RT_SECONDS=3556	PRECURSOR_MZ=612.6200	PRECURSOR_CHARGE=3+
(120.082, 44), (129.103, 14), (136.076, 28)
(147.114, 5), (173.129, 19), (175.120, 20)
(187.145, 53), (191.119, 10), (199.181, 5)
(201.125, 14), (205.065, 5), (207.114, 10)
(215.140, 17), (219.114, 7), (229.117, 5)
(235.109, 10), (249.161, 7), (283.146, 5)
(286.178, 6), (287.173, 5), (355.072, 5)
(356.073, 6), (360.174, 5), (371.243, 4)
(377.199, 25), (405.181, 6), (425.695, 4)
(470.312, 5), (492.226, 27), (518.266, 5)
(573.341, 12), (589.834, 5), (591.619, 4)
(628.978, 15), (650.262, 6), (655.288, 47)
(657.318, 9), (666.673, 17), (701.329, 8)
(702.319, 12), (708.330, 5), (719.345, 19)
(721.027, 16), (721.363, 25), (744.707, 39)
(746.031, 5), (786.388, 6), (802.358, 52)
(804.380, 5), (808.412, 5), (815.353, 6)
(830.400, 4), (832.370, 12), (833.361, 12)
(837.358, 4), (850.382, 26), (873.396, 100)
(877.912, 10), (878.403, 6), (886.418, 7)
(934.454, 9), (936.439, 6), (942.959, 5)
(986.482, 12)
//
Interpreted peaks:
* 175.120 = y1
* 377.199 = y3
* 492.226 = y4
* 655.288 = y5
* 802.358 = y6
* 873.396 = y7
* 986.482 = y8
* 201.125 = b2
* 405.181 = b4
* 518.266 = b5
* 719.345 = b7
* 850.382 = b8
* 360.174 = y3-NH3
* 701.329 = b7-H2O
* 702.319 = b7-NH3
* 786.388 = b8-CH4SO
* 832.370 = b8-H2O
* 833.361 = b8-NH3
* 173.129 = a2
* 191.119 = int(AF-CO)
* 205.065 = int(GM[Oxidation])
* 219.114 = int(AF)
* 120.082 = imm(F)
* 136.076 = imm(Y)
First choice: TVGM[Oxidation]LSNMIAFYDMAR
Confidence: good, 90%
Could also be: none in contention
PTMs: oxidation on M4; Chemical formula: C79H126N20O24S3; Theoretical neutral mass: 1834.8416 Da; Explained intensity: 57%; Protein: V-type proton ATPase catalytic subunit A (ATP6V1A, P38606); Protein's organism: Homo sapiens; Order taken from the database: T1-V2, G3-M4, S6-N7, M14-A15

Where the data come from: This one is from Homo sapiens. Digest: trypsin. Dissociation method: HCD.